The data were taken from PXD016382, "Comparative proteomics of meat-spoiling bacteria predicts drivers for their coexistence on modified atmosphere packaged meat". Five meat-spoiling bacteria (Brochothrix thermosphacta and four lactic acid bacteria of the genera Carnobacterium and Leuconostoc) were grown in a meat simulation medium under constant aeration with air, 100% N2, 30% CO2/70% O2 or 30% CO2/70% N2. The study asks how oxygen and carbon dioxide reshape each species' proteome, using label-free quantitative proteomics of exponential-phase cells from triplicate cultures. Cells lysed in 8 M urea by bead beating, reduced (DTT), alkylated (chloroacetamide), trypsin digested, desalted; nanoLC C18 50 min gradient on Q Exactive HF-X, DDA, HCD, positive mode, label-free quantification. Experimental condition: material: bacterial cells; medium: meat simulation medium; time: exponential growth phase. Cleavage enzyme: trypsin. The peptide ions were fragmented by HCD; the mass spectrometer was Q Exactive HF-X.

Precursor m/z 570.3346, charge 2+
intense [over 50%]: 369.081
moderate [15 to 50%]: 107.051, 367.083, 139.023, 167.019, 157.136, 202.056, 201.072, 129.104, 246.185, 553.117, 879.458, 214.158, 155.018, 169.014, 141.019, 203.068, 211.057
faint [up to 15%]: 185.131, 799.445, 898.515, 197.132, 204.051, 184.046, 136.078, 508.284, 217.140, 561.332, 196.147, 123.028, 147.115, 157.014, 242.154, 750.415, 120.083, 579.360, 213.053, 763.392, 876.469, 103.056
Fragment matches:
| m/z | ion |
|---|---|
| 136.078 | Imm-Y |
| 214.158 | a2 |
| 242.154 | b2 |
| 246.185 | y2 |
| 561.332 | prec-18^2 |
| 579.360 | y5 |
| 763.392 | b7-18 |
| 799.445 | y7 |
| 876.469 | b8-18 |
| 898.515 | y8 |
Putative IDs:
* QIVGYGYIKV (prob. 90%)
Calculated monoisotopic mass: 1138.6386 Da; Precursor mass error: +14.0 ppm; Cleavages seen: 4 of 9; From protein: Uncharacterized protein (BTBSAS_10055, A0A1D2KV13); Residues: 97-106; Neutral mass: 1138.655 Da; Order not fixed by the main ion series: Q1-I2, G4-Y5, G6-I8, K9-V10